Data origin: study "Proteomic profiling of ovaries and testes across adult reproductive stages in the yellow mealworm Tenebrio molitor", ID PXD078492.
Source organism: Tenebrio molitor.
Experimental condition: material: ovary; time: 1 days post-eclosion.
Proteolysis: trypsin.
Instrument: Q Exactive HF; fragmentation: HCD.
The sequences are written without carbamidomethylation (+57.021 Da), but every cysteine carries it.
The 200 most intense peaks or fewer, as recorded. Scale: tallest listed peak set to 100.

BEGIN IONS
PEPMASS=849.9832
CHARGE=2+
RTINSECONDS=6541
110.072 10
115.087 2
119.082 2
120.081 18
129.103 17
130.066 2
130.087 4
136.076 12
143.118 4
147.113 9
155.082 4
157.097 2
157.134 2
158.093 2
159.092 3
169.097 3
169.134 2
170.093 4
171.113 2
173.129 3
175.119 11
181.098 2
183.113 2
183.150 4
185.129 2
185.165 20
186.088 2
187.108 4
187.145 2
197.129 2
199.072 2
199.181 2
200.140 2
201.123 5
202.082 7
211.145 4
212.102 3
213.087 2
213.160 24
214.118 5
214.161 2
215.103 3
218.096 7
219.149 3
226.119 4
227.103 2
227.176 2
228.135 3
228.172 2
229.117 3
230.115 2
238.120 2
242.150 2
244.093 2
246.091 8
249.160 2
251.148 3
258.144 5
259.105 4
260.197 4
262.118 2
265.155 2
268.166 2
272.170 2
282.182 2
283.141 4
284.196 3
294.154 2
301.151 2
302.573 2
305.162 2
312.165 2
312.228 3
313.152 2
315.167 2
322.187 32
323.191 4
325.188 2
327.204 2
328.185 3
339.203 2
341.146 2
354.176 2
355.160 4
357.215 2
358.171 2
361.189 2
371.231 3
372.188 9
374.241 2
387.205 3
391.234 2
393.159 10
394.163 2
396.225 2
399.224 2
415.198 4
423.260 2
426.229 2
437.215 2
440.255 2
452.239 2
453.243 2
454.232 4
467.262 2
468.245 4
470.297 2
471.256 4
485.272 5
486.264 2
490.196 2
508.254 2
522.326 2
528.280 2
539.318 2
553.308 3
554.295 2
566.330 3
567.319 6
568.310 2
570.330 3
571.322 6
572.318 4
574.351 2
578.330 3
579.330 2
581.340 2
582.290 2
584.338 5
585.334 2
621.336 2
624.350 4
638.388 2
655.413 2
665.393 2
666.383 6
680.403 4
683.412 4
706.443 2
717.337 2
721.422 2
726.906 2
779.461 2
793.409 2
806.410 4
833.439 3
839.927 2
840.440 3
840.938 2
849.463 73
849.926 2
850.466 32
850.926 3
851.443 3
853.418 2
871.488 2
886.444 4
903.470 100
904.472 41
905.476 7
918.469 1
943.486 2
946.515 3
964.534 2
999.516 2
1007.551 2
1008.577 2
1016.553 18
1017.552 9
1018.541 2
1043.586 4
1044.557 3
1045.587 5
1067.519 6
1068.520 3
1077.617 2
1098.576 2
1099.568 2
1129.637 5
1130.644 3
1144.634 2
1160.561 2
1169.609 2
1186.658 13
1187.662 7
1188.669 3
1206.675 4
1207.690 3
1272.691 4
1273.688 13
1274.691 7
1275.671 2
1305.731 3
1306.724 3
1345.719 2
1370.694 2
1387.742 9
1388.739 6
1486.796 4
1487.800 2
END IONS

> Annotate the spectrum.
y1	175.119
y2	322.187
y3	437.215
y4	508.254
y5	621.336
y7	806.410
y8	903.470
y8++	452.239
y9	1016.553
y10	1129.637
y11	1186.658
y12	1273.688
y13	1387.742
y14	1486.796
b2	213.160
b3	312.228
b6	570.330
b7	683.412
y1-NH3	158.093
y2-NH3	305.162
y8-NH3	886.444
b7-H2O	665.393
b7-NH3	666.383
b8-NH3	779.461
a2	185.165
a7	655.413
internal GL-CO	143.118
internal PG	155.082
internal IA-CO	157.134
internal GL	171.113
internal IP-CO	183.150
internal IA	185.129
internal GQ	186.088
internal LI-CO	199.181
internal NS	202.082
internal IP	211.145
internal VN	214.118
internal LI	227.176
internal QI	242.150
internal SGL	258.144
internal NSG	259.105
internal IPG	268.166
internal PGQ	283.141
internal GLI	284.196
internal VNS	301.151
internal VNSG	358.171
internal SGLI	371.231
internal NSGL	372.188
internal IPGQ	396.225
internal PGQIA	467.262
internal PGQIAD	582.290
imm. F	120.081
b2 isotope	214.161
y2 isotope	323.191
y8 isotope	904.472
y8 2nd isotope	905.476
y9 isotope	1017.552
y10 isotope	1130.644
y11 isotope	1187.662
y11 2nd isotope	1188.669
y12 isotope	1274.691
y13 isotope	1388.739
y14 isotope	1487.800

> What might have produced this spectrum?
LVVNSGLIPGQIADFR (firm, 99%)

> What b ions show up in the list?
b2, b3, b6 and b7.

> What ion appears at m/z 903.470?
The peak at m/z 903.470 is y8: the last 8 residues (PGQIADFR), charge 1+.